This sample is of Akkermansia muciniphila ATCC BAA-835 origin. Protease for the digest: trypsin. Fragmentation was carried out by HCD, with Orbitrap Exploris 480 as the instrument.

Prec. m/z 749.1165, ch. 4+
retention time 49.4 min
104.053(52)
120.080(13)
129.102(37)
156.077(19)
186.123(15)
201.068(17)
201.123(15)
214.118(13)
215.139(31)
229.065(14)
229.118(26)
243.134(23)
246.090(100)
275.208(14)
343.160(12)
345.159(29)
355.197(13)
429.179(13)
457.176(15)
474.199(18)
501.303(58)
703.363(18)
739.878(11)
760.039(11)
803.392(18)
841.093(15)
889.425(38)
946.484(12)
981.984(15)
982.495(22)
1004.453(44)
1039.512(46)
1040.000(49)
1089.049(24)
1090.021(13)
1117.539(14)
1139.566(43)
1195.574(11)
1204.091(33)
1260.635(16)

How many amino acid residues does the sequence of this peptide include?
27 residues in total.

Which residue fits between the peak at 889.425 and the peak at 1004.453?
The residue matching the gap of 115.028 is aspartate (D), residue mass 115.027.

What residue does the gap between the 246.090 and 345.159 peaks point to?
Delta = 99.069; match: valine (V) (residue mass 99.068).

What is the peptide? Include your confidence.
MNVEIETVDASERFLAALDGESDPEKK (99%)

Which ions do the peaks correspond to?
- 275.208: y2
- 501.303: y4
- 703.363: y6
- 889.425: y8
- 1004.453: y9
- 1117.539: y10
- 946.484: y17++
- 981.984: y18++
- 1039.512: y19++
- 1089.049: y20++
- 1139.566: y21++
- 760.039: y21+++
- 1204.091: y22++
- 1260.635: y23++
- 246.090: b2
- 345.159: b3
- 474.199: b4
- 129.102: y1-H2O
- 1195.574: y22-NH3++
- 229.065: b2-NH3
- 457.176: b4-NH3
- 186.123: internal NV-CO
- 201.123: internal TV
- 214.118: internal NV
- 215.139: internal EI-CO
- 229.118: internal VE
- 243.134: internal EI
- 343.160: internal NVE
- 355.197: internal PEK
- 104.053: immonium M
- 120.080: immonium F
- 982.495: y18++ isotope

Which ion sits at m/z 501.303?
The annotation at m/z 501.303 is y4, which stands for the last 4 residues (PEKK), charge 1+.